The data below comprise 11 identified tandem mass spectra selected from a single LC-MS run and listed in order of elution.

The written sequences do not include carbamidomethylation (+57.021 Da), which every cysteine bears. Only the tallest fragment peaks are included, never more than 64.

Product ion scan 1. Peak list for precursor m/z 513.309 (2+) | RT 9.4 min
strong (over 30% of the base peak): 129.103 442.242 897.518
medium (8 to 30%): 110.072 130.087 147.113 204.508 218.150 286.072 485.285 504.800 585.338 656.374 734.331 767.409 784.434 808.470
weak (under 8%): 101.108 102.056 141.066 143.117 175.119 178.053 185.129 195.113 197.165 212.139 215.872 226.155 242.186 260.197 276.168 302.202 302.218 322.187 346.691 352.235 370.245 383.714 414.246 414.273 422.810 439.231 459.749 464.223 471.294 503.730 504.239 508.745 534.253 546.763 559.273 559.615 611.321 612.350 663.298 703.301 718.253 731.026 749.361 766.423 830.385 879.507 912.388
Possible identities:
- KLQANGPVAK [firm]
Backbone bonds with an ion: 8 of 9
Marked peaks: {"101.108": "a1", "129.103": "y1-H2O", "130.087": "y1-NH3", "147.113": "y1", "218.150": "y2", "242.186": "b2", "346.691": "b7-NH3^2", "352.235": "b3-H2O", "370.245": "b3", "414.273": "y4", "471.294": "y5", "504.800": "precursor-NH3^2", "585.338": "y6", "612.350": "b6", "656.374": "y7", "767.409": "y8-NH3", "784.434": "y8", "808.470": "b8", "879.507": "b9", "897.518": "y9"}

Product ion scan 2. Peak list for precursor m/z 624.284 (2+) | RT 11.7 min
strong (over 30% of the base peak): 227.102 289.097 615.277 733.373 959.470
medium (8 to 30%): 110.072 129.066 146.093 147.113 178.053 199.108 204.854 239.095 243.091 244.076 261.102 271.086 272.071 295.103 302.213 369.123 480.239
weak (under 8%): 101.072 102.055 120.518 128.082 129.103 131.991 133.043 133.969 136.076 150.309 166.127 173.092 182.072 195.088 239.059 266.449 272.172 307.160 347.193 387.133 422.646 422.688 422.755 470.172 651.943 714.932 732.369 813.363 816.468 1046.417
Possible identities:
- QCPEPTSTAEK [good]
Backbone bonds with an ion: 4 of 10
Marked peaks: {"101.072": "a1", "102.055": "imm. E", "129.103": "y1-H2O", "133.043": "imm. C(cam)", "147.113": "y1", "173.092": "internal-TA", "199.108": "internal-PT", "227.102": "internal-PE", "261.102": "a2", "271.086": "b2-H2O", "272.071": "b2-NH3", "289.097": "b2", "347.193": "y3", "369.123": "b3-NH3", "387.133": "internal-CPE", "480.239": "y9^2", "615.277": "precursor-H2O^2", "733.373": "y7", "959.470": "y9"}

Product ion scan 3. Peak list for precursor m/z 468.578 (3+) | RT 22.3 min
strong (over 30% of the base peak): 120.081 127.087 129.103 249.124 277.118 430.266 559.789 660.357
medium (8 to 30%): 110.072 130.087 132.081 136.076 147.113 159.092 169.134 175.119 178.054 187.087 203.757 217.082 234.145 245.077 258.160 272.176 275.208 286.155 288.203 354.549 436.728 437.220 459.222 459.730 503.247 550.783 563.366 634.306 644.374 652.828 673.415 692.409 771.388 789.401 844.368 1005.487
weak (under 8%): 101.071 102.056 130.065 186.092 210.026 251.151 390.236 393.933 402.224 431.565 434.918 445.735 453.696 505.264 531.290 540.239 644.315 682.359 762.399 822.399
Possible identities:
- VWLDQKEDDKK [firm]
Backbone bonds with an ion: 10 of 10
Marked peaks: {"101.071": "imm. Q", "102.056": "imm. E", "129.103": "y1-H2O", "130.087": "y1-NH3", "147.113": "y1", "159.092": "imm. W", "258.160": "a2", "275.208": "y2", "286.155": "b2", "390.236": "y3", "436.728": "y7-H2O^2", "437.220": "y7-NH3^2", "445.735": "y7^2", "503.247": "y8^2", "505.264": "y4", "550.783": "y9-H2O^2", "559.789": "y9^2", "634.306": "y5", "644.315": "y10-NH3^2", "652.828": "y10^2", "762.399": "y6", "1005.487": "y8"}

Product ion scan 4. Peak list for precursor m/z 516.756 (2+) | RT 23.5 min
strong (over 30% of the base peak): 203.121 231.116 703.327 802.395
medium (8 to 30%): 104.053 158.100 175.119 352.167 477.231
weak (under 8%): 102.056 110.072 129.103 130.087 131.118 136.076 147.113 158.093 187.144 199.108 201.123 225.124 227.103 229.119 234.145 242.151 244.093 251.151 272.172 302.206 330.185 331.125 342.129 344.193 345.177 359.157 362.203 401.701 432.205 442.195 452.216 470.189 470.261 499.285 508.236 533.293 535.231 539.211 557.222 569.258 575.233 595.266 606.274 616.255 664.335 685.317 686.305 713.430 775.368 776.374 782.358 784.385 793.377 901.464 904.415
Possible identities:
- MVVPEDQSK [firm]
Backbone bonds with an ion: 8 of 8
Marked peaks: {"102.056": "imm. E", "104.053": "imm. M", "129.103": "y1-H2O", "130.087": "y1-NH3", "147.113": "y1", "199.108": "internal-PE-CO", "203.121": "a2", "227.103": "internal-PE", "231.116": "b2", "234.145": "y2", "244.093": "internal-DQ", "330.185": "b3", "331.125": "internal-DQS", "342.129": "internal-PED", "344.193": "y3-H2O", "345.177": "y3-NH3", "352.167": "y6^2", "362.203": "y3", "401.701": "y7^2", "470.189": "internal-PEDQ", "477.231": "y4", "557.222": "internal-PEDQS", "606.274": "y5", "685.317": "y6-H2O", "686.305": "y6-NH3", "703.327": "y6", "784.385": "y7-H2O", "802.395": "y7", "901.464": "y8"}

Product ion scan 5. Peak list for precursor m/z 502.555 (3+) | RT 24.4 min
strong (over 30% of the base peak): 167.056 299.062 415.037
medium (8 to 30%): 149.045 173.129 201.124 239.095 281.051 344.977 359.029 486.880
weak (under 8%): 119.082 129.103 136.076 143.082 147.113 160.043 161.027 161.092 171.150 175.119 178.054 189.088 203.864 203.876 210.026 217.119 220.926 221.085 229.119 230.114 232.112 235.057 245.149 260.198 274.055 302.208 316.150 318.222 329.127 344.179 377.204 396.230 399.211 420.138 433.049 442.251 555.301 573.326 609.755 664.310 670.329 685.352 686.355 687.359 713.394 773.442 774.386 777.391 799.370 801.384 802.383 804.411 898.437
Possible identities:
- TSVCCVEDGVSHR [good]
Backbone bonds with an ion: 8 of 12
Marked peaks: {"161.092": "a2", "175.119": "y1", "189.088": "b2", "399.211": "y3", "555.301": "y5", "609.755": "y10^2", "670.329": "y6", "799.370": "y7", "898.437": "y8"}

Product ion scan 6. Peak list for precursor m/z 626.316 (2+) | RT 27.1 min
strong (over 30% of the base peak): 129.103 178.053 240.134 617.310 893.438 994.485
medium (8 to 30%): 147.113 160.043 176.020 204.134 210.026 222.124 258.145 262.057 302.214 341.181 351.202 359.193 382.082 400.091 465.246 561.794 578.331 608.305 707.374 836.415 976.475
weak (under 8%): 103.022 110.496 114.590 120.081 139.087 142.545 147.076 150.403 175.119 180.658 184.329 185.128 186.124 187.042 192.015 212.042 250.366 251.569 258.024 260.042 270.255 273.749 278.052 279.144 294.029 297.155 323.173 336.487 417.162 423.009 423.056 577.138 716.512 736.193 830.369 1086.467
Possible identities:
- EKTGEEINFGK [firm]
Backbone bonds with an ion: 10 of 10
Marked peaks: {"120.081": "imm. F", "129.103": "y1-H2O", "147.113": "y1", "186.124": "y2-H2O", "204.134": "y2", "240.134": "b2-H2O", "258.145": "b2", "341.181": "b3-H2O", "351.202": "y3", "359.193": "b3", "417.162": "internal-TGEE", "465.246": "y4", "561.794": "y10^2", "578.331": "y5", "617.310": "precursor-H2O^2", "707.374": "y6", "836.415": "y7", "893.438": "y8", "976.475": "y9-H2O", "994.485": "y9"}

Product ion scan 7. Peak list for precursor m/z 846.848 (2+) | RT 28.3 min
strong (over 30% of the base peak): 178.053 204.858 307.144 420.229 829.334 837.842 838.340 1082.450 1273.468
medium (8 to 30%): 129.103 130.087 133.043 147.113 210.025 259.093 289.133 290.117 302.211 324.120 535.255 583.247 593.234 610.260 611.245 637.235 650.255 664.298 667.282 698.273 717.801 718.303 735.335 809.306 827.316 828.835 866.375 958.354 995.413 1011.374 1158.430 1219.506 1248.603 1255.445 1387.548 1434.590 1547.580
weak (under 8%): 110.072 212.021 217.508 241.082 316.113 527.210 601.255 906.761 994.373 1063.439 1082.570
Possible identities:
- EETNHSEMAEDLCK [firm]
Backbone bonds with an ion: 12 of 13
Marked peaks: {"110.072": "imm. H", "129.103": "y1-H2O", "130.087": "y1-NH3", "133.043": "imm. C(cam)", "147.113": "y1", "241.082": "b2-H2O", "259.093": "b2", "289.133": "y2-H2O", "290.117": "y2-NH3", "307.144": "y2", "316.113": "internal-AED", "420.229": "y3", "535.255": "y4", "583.247": "a5", "593.234": "b5-H2O", "601.255": "y10-H2O^2", "610.260": "y10^2", "611.245": "b5", "637.235": "b11^2", "664.298": "y5", "667.282": "y11^2", "698.273": "b6", "717.801": "y12^2", "718.303": "y6-NH3", "735.335": "y6", "809.306": "b7-H2O", "827.316": "b7", "837.842": "precursor-H2O^2", "838.340": "precursor-NH3^2", "866.375": "y7", "958.354": "b8", "995.413": "y8", "1011.374": "b9-H2O", "1082.450": "y9", "1158.430": "b10", "1219.506": "y10", "1255.445": "b11-H2O", "1273.468": "b11", "1434.590": "y12"}

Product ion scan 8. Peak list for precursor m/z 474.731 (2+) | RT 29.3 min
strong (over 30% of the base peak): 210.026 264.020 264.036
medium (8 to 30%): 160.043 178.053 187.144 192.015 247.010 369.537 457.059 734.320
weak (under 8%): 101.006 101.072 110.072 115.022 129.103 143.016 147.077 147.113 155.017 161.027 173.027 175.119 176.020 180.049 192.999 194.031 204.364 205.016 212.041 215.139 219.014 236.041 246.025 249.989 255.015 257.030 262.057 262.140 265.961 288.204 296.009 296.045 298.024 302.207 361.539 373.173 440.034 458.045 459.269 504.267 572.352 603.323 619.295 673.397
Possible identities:
- TIDDLEDK [good]
Backbone bonds with an ion: 5 of 7
Marked peaks: {"129.103": "y1-H2O", "147.113": "y1", "187.144": "a2", "215.139": "b2", "262.140": "y2", "373.173": "y3-H2O", "504.267": "y4", "619.295": "y5", "734.320": "y6"}

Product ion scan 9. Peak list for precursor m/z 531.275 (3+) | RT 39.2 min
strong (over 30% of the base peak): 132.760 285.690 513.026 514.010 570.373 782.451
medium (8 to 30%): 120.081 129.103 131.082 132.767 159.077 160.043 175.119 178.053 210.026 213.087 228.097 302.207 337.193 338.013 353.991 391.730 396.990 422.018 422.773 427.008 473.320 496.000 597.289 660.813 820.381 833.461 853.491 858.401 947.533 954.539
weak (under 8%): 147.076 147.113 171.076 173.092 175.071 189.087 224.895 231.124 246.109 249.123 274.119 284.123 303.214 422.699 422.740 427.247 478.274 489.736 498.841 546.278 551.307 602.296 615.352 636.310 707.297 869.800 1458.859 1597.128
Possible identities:
- ASSTGSFTAPDPGLKR [firm]
Backbone bonds with an ion: 10 of 15
Marked peaks: {"120.081": "imm. F", "131.082": "a2", "159.077": "b2", "175.119": "y1", "228.097": "b3-H2O", "246.109": "b3", "284.123": "internal-APD", "285.690": "y5^2", "303.214": "y2", "391.730": "y7^2", "427.247": "y8^2", "473.320": "y4", "551.307": "y10^2", "570.373": "y5", "782.451": "y7", "853.491": "y8", "954.539": "y9"}

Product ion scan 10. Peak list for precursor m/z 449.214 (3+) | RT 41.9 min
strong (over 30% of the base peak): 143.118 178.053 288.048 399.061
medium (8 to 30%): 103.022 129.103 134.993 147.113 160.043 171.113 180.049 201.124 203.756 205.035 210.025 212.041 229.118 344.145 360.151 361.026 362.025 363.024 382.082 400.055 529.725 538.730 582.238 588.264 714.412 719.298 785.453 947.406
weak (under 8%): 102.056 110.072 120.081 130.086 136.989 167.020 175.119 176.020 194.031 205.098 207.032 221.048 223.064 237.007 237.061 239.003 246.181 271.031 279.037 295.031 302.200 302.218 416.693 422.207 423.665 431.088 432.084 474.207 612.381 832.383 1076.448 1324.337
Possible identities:
- GIVEDIHCGSMK [firm]
Backbone bonds with an ion: 8 of 11
Marked peaks: {"102.056": "imm. E", "110.072": "imm. H", "129.103": "y1-H2O", "130.086": "y1-NH3", "143.118": "a2", "147.113": "y1", "171.113": "b2", "344.145": "internal-VED", "360.151": "y6^2", "416.693": "y7^2", "422.207": "y4", "474.207": "y8^2", "529.725": "y9-H2O^2", "538.730": "y9^2", "582.238": "y5", "588.264": "y10^2", "719.298": "y6", "832.383": "y7", "947.406": "y8", "1076.448": "y9"}

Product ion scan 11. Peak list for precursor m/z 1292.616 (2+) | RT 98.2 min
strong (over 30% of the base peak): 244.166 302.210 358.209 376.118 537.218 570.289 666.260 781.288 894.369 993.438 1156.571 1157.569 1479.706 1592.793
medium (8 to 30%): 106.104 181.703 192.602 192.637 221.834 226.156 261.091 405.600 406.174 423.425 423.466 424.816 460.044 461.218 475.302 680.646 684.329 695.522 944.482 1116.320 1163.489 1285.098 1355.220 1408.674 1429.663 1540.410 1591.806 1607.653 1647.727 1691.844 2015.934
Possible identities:
- [Gln->pyro-Glu]-QFFMEDIVLANHPDIFNPDNPK [firm]
Backbone bonds with an ion: 12 of 21
Marked peaks: {"226.156": "y2-H2O", "244.166": "y2", "261.091": "internal-ME", "358.209": "y3", "376.118": "internal-MED", "406.174": "b3", "537.218": "b4", "570.289": "y5", "666.260": "b5", "684.329": "y6", "781.288": "b6", "894.369": "b7", "944.482": "y8", "993.438": "b8", "1156.571": "y10", "1157.569": "y10 13C", "1591.806": "y14"}

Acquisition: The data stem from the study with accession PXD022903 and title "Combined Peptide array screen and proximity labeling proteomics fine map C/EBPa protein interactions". Taxon: Homo sapiens. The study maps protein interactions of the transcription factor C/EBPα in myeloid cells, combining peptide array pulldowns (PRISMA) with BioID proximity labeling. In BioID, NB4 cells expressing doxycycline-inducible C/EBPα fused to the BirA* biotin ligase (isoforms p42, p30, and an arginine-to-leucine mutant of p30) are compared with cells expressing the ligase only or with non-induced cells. Conditions of this sample: strain: NB4; material: cells; extract: neutravidin pulldown of biotinylated proteins; method: BioID, label-free DDA, Q Exactive HF-X. The digesting enzyme was trypsin. The spectra were recorded with HCD fragmentation.